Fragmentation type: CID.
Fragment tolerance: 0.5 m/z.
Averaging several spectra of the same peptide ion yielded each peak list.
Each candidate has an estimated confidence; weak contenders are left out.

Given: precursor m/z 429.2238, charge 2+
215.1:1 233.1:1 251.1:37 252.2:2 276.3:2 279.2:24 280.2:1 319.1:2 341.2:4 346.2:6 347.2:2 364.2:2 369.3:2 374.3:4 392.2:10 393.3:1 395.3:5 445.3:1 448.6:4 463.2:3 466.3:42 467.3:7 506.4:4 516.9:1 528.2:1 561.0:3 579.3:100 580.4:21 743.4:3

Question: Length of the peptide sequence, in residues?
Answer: 7 residues in total.

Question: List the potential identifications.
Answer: DYIATFK, 0.95

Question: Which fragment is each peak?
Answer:
579.3 → y(5)
466.3 → y(4)
251.1 → a(2)
279.2 → b(2)
580.4 → y(5)+i
392.2 → b(3)
467.3 → y(4)+i
395.3 → y(3)
374.3 → b(3)-18
463.2 → b(4)
364.2 → a(3)
393.3 → b(3)+i

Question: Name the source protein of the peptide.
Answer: Protein TusC (tusC, P45531), residues 60 to 66.